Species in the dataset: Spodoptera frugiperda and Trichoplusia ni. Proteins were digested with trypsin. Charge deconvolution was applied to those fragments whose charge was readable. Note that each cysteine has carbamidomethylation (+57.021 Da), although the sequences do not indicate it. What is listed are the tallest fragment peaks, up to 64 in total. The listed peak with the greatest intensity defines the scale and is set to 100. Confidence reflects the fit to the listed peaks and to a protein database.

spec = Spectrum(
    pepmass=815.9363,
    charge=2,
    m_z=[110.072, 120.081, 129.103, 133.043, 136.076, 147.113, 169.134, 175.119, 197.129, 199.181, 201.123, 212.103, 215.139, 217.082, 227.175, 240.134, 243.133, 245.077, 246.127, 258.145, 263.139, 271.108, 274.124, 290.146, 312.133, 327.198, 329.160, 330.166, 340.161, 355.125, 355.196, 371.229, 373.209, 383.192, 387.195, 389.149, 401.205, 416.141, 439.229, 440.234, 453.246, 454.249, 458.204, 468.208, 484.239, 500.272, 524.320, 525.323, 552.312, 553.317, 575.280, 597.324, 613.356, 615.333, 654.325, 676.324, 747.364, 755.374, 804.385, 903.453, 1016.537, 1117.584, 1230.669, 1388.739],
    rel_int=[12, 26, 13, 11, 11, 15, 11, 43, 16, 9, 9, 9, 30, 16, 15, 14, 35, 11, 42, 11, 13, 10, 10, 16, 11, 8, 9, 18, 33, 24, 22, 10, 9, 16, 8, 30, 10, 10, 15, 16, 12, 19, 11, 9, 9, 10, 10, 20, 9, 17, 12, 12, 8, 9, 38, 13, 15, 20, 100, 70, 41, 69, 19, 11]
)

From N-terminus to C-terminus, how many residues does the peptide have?
16 amino acid residues.

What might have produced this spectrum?
LESALTLVGATGVEDR
Match confidence: secure, 99%

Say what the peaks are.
[(175.119, "y1"), (215.139, "a2"), (217.082, "internal-ES"), (240.134, "internal-TGV-18"), (243.133, "b2"), (245.077, "internal-ED"), (258.145, "internal-TGV"), (290.146, "y2"), (330.166, "b3"), (371.229, "internal-TLVG"), (373.209, "a4"), (383.192, "b4-18"), (401.205, "b4"), (575.280, "y5"), (597.324, "b6-18"), (615.333, "b6"), (676.324, "y6"), (747.364, "y7"), (804.385, "y8"), (903.453, "y9"), (1016.537, "y10"), (1117.584, "y11"), (1230.669, "y12"), (1388.739, "y14")]

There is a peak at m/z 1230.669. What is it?
m/z 1230.669 = y12; the last 12 residues (LTLVGATGVEDR), charge 1+.

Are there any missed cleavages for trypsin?
Missed sites: 0.

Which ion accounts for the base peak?
The ion y8 accounts for m/z 804.385: the last 8 residues (GATGVEDR), charge 1+.

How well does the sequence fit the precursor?
Taking 815.9360 as the calculated m/z, the error equals +0.4 ppm.